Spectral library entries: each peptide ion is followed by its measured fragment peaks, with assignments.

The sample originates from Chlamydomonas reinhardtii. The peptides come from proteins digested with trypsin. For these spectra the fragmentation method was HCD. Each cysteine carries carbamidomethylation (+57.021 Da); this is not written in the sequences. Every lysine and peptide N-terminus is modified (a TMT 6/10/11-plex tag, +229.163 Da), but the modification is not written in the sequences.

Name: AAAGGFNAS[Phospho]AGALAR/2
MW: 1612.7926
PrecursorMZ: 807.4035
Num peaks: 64
110.071 2
112.087 2 immonium R-17
120.080 2 immonium F
158.092 3 y1-17
167.081 1
175.118 22 y1
176.159 2
186.152 1
188.159 2
229.128 1 y2-17
230.169 35 tag ion
246.154 1 y2
248.180 13
255.107 1
273.211 12 a1
301.206 16 b1
332.155 3
344.248 6 a2
358.227 2
372.243 17 b2
376.274 7
415.285 1 a3
443.280 10 b3
473.327 1
492.757 5
500.302 6 b4
501.270 12
515.268 6
543.779 13
555.075 1
557.323 7 b5
558.335 5 y6
579.296 6
676.395 3 a6
704.391 7 b6
721.413 2
743.411 2
749.410 6
749.903 6
758.412 100 precursor-98^2
767.417 24
795.407 2
812.427 2 y9-98
818.430 5 b7
852.446 1
951.526 1
951.654 1
951.760 2
958.493 2 b9-98
1016.528 2 y11-98
1029.520 2 b10-98
1073.544 11 y12-98
1129.599 2
1144.586 9 y13-98
1157.597 6 b12-98
1215.620 12 y14-98
1270.660 2 b13-98
1286.658 8
1341.681 2
1343.686 2
1357.697 5
1358.693 19
1360.699 13
1475.393 2
Posterior probability: 99%

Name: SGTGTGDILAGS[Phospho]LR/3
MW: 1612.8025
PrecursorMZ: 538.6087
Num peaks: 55
110.071 3
112.087 4 immonium R-17
115.086 3
120.080 9
136.075 10
158.092 4 y1-17
175.118 21 y1
176.391 2
198.086 3
207.185 2
212.138 2
226.342 2
230.169 32 tag ion
244.161 3
245.033 2
248.179 5
276.252 2
283.175 3
288.202 4 y2
294.170 4
308.166 2
322.186 3
322.682 3
331.668 2
336.677 3
345.196 3
374.223 3 b2
376.274 15
386.256 2
414.244 37 y4-98
457.257 2 b3-18
473.325 4
475.270 5 b3
485.280 54 y5-98
511.968 3
532.291 12 b4
574.307 2
576.783 2
598.364 39 y6-98
605.342 4 a5
633.336 4 b5
638.933 2
644.476 3
657.128 3
690.360 5 b6
707.390 3
733.406 3
804.390 3
805.385 100 b7
917.468 3
918.470 4 b8
950.513 3
950.883 4
950.968 3
1600.210 3
Posterior probability: 99%

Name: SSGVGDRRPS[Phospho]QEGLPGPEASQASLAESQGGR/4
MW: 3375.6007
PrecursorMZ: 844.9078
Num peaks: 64
155.081 9 int PG
169.096 6
175.118 22 y1
201.086 9 int EA
216.097 9 int SQ
227.101 27 int PE
230.169 28 tag ion
248.179 36
289.160 6 y3
298.138 21 int PEA
335.170 7
353.180 15
376.273 18
381.175 26 int PGPE
452.212 15 int PGPEA
501.284 8
501.777 8
504.248 53 y5
522.788 18 b8^2
534.342 21
541.585 8 b13^3
556.269 7
597.979 7
605.825 16 b10-98^2
633.290 33 y6
664.012 15
667.300 7
669.854 14 b11-98^2
673.341 28
697.022 8
697.358 19
704.328 80 y7
706.000 9 b18^3
720.029 19
726.037 8
731.709 15
732.367 40 b6
734.376 8 b12-98^2
762.885 27 b13-98^2
763.917 9
768.719 23
772.393 6
783.363 8 b12^2
795.917 16
805.430 53
810.912 28
811.873 8 b13^2
812.070 7
815.405 15
817.412 30 y8
819.427 59 b14-98^2
821.396 9 y17^2
854.419 28
859.409 8 b14-18^2
868.415 60 b14^2
896.465 16 b16-98^2
904.443 100 y9
954.697 6
975.481 76 y10
1009.509 8 b18-98^2
1079.540 6
1086.512 15 y11-17
1103.540 25 y11
1190.565 26 y12
Posterior probability: 95%

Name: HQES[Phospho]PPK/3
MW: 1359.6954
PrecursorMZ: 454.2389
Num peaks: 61
110.071 4 immonium H
112.087 4
139.086 10
153.066 2
167.081 6
170.120 8
173.149 4
175.118 3
175.155 5
184.118 5 b1^2
188.159 1
192.631 10
195.076 1
222.123 1
230.169 48 tag ion
234.149 5
237.167 6 y2^2
243.167 4
248.146 11 b2^2
248.180 6
250.118 20
268.128 1
282.107 1
285.693 7 y3^2
290.156 5
298.669 1
309.117 2
310.102 3
315.662 3
317.201 1
319.207 1
324.667 4
327.129 1
329.659 3
338.173 4
338.665 10
339.233 14 a1
347.178 11 b4-98^2
361.149 1
362.132 1
364.187 4
367.228 48 b1
372.701 5
373.194 3
375.273 1
376.274 32 y1
379.159 3
381.707 12
384.254 5
386.259 1
433.294 1
467.290 4 a2
472.325 3
473.326 100 y2
495.286 17 b2
570.378 4 y3
624.327 1 b3
639.400 1 y4-98
675.339 3
676.323 4
693.349 21 b4-98
Posterior probability: 99%